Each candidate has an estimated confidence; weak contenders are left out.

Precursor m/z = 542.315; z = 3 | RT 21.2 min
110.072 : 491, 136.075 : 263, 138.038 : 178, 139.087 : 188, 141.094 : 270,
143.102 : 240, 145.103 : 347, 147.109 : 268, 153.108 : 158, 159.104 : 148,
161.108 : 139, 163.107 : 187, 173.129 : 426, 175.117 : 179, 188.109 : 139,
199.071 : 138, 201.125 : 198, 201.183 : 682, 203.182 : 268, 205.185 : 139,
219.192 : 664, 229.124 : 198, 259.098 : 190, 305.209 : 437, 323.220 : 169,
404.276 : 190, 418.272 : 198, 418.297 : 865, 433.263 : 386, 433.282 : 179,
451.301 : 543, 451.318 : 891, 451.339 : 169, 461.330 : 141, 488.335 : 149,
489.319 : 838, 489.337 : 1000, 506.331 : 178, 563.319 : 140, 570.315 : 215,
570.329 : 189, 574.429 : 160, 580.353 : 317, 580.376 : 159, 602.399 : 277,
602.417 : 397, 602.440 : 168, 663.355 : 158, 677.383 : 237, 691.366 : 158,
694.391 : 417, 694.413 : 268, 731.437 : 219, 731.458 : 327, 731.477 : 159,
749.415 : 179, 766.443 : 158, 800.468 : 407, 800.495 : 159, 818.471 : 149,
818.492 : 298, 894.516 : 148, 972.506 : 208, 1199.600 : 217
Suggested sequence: [+304.2054]-LALESLNEK[+304.2054]
Conf.: 0.50
Competing matches: [+304.2054]-IALESLNEK[+304.2054] 0.50
Observed mass: 1623.923 Da
Peaks accounted for for the first candidate: 489.337 = b2, 451.318 = y1, 418.297 = b1, 305.209 = whole tag, 602.417 = b3, 731.458 = b4, 580.353 = y2, 818.492 = b5, 694.413 = y3, 677.383 = y3-NH3, 574.429 = a3, 800.495 = b5-H2O, 894.516 = y5, 461.330 = a2

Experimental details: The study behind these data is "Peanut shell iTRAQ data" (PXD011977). The sample was obtained from Arachis hypogaea. Protease: trypsin. MS/MS acquired on TripleTOF 5600.